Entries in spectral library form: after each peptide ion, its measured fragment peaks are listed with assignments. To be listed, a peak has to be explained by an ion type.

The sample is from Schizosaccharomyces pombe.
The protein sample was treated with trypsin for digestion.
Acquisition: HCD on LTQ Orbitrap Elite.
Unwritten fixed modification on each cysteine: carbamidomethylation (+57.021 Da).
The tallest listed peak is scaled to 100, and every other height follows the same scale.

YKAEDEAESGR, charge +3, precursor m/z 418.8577
448.214:100.0 "y4"
319.172:91.7 "y3"
519.251:45.3 "y5"
736.314:40.4 "b6"
136.075:24.2 "imm. Y"
430.204:22.5 "y4-H2O"
607.272:22.0 "b5"
807.350:17.1 "b7"
368.660:15.0 "b6++"
201.087:14.2 "int. AE"
232.140:14.1 "y2"
215.606:13.4 "y4-H2O++"
173.092:8.7 "int. AE-CO"
304.139:8.6 "b5++"
718.306:6.8 "b6-H2O"
501.243:6.5 "y5-H2O"
292.165:6.5 "b2"
260.129:6.4 "y5++"
537.249:6.4 "y10-H2O++"
492.246:6.1 "b4"
546.249:6.1 "y10++"
251.124:6.0 "y5-H2O++"
404.179:5.6 "b7++"
445.157:5.5 "int. AEDE"
175.118:5.4 "y1"
245.077:5.2 "int. ED"
789.338:5.1 "b7-H2O"
359.657:4.9 "b6-H2O++"
589.265:4.8 "b5-H2O"
316.112:4.8 "int. AED"
630.286:4.1 "y6-H2O"
648.297:4.0 "y6"
708.318:3.6 "a6"
224.611:3.2 "y4++"
444.209:3.2 "int. KAED"
395.172:3.1 "b7-H2O++"
302.146:3.0 "y3-NH3"
363.200:2.7 "b3"
719.291:2.6 "b6-NH3"
413.185:2.5 "p-NH3+++"
468.701:2.5 "b8++"
160.088:2.4 "y3++"
P(correct): 99%

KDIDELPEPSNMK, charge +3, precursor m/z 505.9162
576.281:100.0 "y5"
714.367:73.9 "b6"
401.691:72.2 "y7++"
601.282:69.0 "b5"
802.375:57.2 "y7"
227.103:31.1 "b2-NH3"
288.644:17.6 "y5++"
705.320:15.0 "y6"
686.376:10.7 "a6"
392.685:10.0 "y7-H2O++"
147.113:8.8 "y1"
472.241:8.4 "b4"
583.275:8.0 "b5-H2O"
479.230:7.7 "y4"
244.130:7.2 "b2"
687.307:6.3 "y6-H2O"
784.362:5.8 "y7-H2O"
357.214:4.8 "b3"
392.199:4.5 "y3"
696.355:4.0 "b6-H2O"
129.102:2.9 "y1-H2O"
P(correct): 99%

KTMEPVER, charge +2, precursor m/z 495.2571
861.413:100.0 "y7"
760.366:61.9 "y6"
486.747:61.2 "p-NH3++"
500.282:40.5 "y4"
486.253:35.0 "p-H2O++"
629.325:16.2 "y5"
843.404:12.4 "y7-H2O"
175.119:10.2 "y1"
230.150:10.1 "b2"
490.232:7.8 "b4"
212.139:5.4 "b2-H2O"
213.123:4.7 "b2-NH3"
815.399:4.5 "b7"
472.224:2.2 "b4-H2O"
361.190:2.2 "b3"
233.096:1.6 "int. TM"
362.137:1.6 "int. TME"
205.101:1.5 "int. TM-CO"
611.316:1.5 "y5-H2O"
343.181:1.3 "b3-H2O"
261.091:1.3 "int. ME"
483.261:1.3 "y4-NH3"
686.353:1.2 "b6"
304.163:1.1 "y2"
P(correct): 99%

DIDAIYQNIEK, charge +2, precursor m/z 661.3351
201.123:100.0 "a2"
794.403:81.0 "y6"
1093.551:55.6 "y9"
415.182:50.3 "b4"
344.145:48.1 "b3"
229.118:34.9 "b2"
907.488:33.5 "y7"
978.525:22.7 "y8"
631.341:14.5 "y5"
503.282:9.1 "y4"
528.266:7.9 "b5"
276.155:6.1 "y2"
300.155:5.9 "int. IDA"
147.113:4.4 "y1"
387.187:3.6 "a4"
519.256:3.6 "int. IYQN"
500.271:3.5 "a5"
187.071:3.5 "int. DA"
614.315:2.8 "y5-NH3"
406.171:2.7 "int. YQN"
1076.533:2.7 "y9-NH3"
454.246:2.6 "y7++"
258.144:2.6 "y2-H2O"
389.239:2.5 "y3"
159.076:2.2 "int. DA-CO"
326.134:1.8 "b3-H2O"
397.170:1.8 "b4-H2O"
292.129:1.5 "int. YQ"
691.332:1.5 "b6"
1075.532:1.5 "y9-H2O"
129.102:1.1 "y1-H2O"
463.220:1.0 "int. DAIY"
P(correct): 99%

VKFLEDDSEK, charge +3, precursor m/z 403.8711
593.241:100.0 "y5"
555.770:92.4 "y9++"
129.102:64.2 "y1-H2O"
546.763:43.5 "y9-H2O++"
478.213:40.0 "y4"
147.113:30.2 "y1"
363.188:30.1 "y3"
211.144:28.3 "b2-NH3"
173.092:24.3 "y3-H2O++"
835.360:23.0 "y7"
704.275:22.8 "y6-H2O"
722.281:22.2 "y6"
120.081:21.9 "imm. F"
228.172:16.4 "b2"
488.326:15.3 "b4"
518.296:13.7 "int. KFLE"
982.428:13.0 "y8"
258.147:10.4 "y2-H2O"
397.869:9.3 "p-H2O+++"
130.086:9.2 "y1-NH3"
P(correct): 99%